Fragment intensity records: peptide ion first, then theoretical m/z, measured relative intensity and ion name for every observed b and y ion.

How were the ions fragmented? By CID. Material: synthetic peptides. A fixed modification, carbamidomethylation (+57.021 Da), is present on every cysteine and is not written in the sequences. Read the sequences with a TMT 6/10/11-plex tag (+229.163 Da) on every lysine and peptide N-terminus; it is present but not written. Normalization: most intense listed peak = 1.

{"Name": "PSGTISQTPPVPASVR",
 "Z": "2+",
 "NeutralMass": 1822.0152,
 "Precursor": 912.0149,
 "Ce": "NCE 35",
 "mzs": [822.48,1001.55,1138.62,529.31,1294.72,685.41,572.32,923.53,772.44,1251.71,900.50,1051.59,725.43,1648.91,414.26,1409.77,471.28,1352.75,1496.81,628.38,705.39,748.91,1098.60,1462.81,1549.84,361.22,462.27,526.30,569.81,1195.65],
 "intensities": [1.00,0.67,0.34,0.31,0.28,0.23,0.22,0.16,0.15,0.15,0.14,0.10,0.08,0.08,0.07,0.07,0.06,0.05,0.04,0.02,0.02,0.02,0.02,0.02,0.02,0.01,0.01,0.01,0.01,0.01],
 "ann": ["y8","b8","y11","y5","b11","b5","b4","y9","b6","y12","b7","y10","y7","b15","b2","y14","b3","y13","y15","y6","y14^2","y15^2","b9","b13","b14","y3","y9^2","y10^2","y11^2","b10"]}

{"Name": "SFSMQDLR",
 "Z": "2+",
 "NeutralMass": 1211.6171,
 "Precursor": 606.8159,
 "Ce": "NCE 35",
 "mzs": [925.43,288.20,682.34,810.40,1038.51,175.12,464.27,551.30,749.36,896.43,317.20],
 "intensities": [1.00,0.71,0.03,0.03,0.03,0.02,0.02,0.02,0.02,0.02,0.01],
 "ann": ["b6","y2","b4","b5","b7","y1","b2","b3","y6","y7","b1"]}

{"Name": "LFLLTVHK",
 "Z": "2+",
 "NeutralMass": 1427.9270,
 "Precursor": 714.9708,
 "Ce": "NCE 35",
 "mzs": [513.33,603.41,376.28,826.53,490.32,1086.69,817.54,612.40,939.62,343.25,916.61,1053.67,716.49,543.85,527.34,357.23],
 "intensities": [1.00,0.77,0.57,0.44,0.43,0.43,0.38,0.32,0.32,0.31,0.31,0.22,0.06,0.04,0.02,0.01],
 "ann": ["y2","b3","y1","y5","b2","y7","b5","y3","y6","b1","b6","b7","b4","y7^2","b7^2","y4^2"]}

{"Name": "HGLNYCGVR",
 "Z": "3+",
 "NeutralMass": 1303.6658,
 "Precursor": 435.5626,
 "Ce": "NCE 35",
 "mzs": [326.19,491.24,407.72,331.21,654.30,537.33,424.25,768.35,327.66,651.38,269.17,367.23,487.74,384.68,184.12,175.12,212.63,246.12,516.25,814.44,565.78,274.19,469.73,441.22],
 "intensities": [1.00,0.71,0.63,0.61,0.42,0.39,0.36,0.34,0.27,0.25,0.23,0.22,0.14,0.10,0.09,0.08,0.08,0.06,0.06,0.06,0.05,0.04,0.03,0.02],
 "ann": ["b4^2","y4","b5^2","y3","y5","b3","b2","y6","y5^2","b4","b3^2","b1","b6^2","y6^2","b1^2","y1","b2^2","y4^2","b7^2","b5","b8^2","y2","y8^2","y7^2"]}

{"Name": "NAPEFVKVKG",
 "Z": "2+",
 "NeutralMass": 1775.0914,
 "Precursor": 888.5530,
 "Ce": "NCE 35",
 "mzs": [1361.86,851.04,681.43,415.25,716.95,344.21,788.41,1135.76,641.35,672.41,1432.89,433.30,568.38,622.87,1244.74,1343.81,988.69,532.37,1264.80,512.30,889.62],
 "intensities": [1.00,0.61,0.55,0.43,0.39,0.36,0.30,0.28,0.25,0.23,0.19,0.18,0.18,0.18,0.18,0.18,0.17,0.13,0.07,0.02,0.01],
 "ann": ["y8","b9^2","y8^2","b2","y9^2","b1","b5","y6","b4","b8^2","y9","y2","y6^2","b7^2","b7","b8","y5","y3","y7","b3","y4"]}

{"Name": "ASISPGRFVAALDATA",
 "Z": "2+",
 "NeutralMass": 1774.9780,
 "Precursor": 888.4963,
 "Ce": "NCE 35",
 "mzs": [757.93,843.97,793.45,700.42,643.87,1188.64,1275.67,588.36,501.32,1475.79,608.36,1215.70,1286.74,301.21,388.24,572.84,1144.67,1388.75,1399.83,1514.85,1585.89],
 "intensities": [1.00,0.29,0.19,0.12,0.06,0.06,0.06,0.05,0.04,0.04,0.03,0.03,0.03,0.02,0.02,0.02,0.02,0.02,0.02,0.01,0.01],
 "ann": ["b13^2","b15^2","b14^2","b12^2","b11^2","y12","y13","b4","b3","y15","b10^2","b10","b11","b1","b2","b9^2","b9","y14","b12","b13","b14"]}

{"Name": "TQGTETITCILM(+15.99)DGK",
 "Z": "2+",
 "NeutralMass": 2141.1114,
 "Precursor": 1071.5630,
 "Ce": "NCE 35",
 "mzs": [433.30,960.52,1709.83,746.39,847.44,1182.61,1447.77,1334.68],
 "intensities": [1.00,0.38,0.38,0.25,0.25,0.25,0.25,0.12],
 "ann": ["y2","b7","b13","b5","b6","y8","b11","b10"]}

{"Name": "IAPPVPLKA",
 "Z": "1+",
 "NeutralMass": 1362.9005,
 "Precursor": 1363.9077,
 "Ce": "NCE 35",
 "mzs": [950.62,657.45,1021.66,1274.86,707.47,853.57,917.60,414.29,756.52,447.31],
 "intensities": [1.00,0.37,0.29,0.23,0.14,0.07,0.04,0.03,0.03,0.02],
 "ann": ["y7","y4","y8","b8","b5","y6","b7","b2","y5","y2"]}

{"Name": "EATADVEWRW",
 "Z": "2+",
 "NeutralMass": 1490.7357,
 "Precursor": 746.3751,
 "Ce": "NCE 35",
 "mzs": [717.36,945.47,547.28,644.33,775.39,1133.54,816.43,359.21,1131.55,361.20,602.33,531.30,890.42,430.25,1062.50,445.71,676.32,961.45],
 "intensities": [1.00,0.82,0.76,0.67,0.67,0.21,0.18,0.17,0.15,0.12,0.10,0.09,0.09,0.08,0.08,0.05,0.05,0.05],
 "ann": ["b5","b7","y3","b9^2","y5","y9","b6","b1","b8","y2","b4","b3","y6","b2","y8","y6^2","y4","y7"]}